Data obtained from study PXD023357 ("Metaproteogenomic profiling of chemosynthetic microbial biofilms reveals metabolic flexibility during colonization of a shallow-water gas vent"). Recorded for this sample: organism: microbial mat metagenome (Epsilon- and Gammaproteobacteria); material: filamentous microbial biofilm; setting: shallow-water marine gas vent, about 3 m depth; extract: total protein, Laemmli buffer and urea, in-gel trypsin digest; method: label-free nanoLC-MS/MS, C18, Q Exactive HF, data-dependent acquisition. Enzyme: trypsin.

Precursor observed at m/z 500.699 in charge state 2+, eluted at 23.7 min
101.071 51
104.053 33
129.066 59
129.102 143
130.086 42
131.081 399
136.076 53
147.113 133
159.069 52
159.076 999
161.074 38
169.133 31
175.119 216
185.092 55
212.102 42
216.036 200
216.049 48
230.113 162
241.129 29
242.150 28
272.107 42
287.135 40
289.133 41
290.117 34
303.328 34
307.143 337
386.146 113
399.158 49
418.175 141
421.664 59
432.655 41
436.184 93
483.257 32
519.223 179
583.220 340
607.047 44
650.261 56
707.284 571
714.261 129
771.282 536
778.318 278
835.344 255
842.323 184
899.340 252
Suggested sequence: TGAGMM[+15.9949]EC[+57.0215]K
Confidence: 0.75
Next best: TGAGM[+15.9949]MEC[+57.0215]K (prob. 0.20)
The site of the modification is ambiguous.
Neutral mass: 999.383 Da
Interpreted peaks, assuming the first:
mz,ion
147.113,y(1)+ +K
307.143,y(2)+ +C[+57.0215]
436.184,y(3)+ +E
583.220,y(4)+ +M[+15.9949]
714.261,y(5)+ +M
771.282,y(6)+ +G
386.146,y(6)++
842.323,y(7)+ +A
421.664,y(7)++
899.340,y(8)+ +G
159.076,b(2)+ +TG
230.113,b(3)+ +A
287.135,b(4)+ +G
418.175,b(5)+ +M
129.102,y(1)-H2O+
130.086,y(1)-NH3+
289.133,y(2)-H2O+
290.117,y(2)-NH3+
519.223,y(4)-CH4SO+
650.261,y(5)-CH4SO+
707.284,y(6)-CH4SO+
778.318,y(7)-CH4SO+
835.344,y(8)-CH4SO+
212.102,b(3)-H2O+
131.081,a(2)+
101.071,int GA-CO
129.066,int GA
104.053,imm. M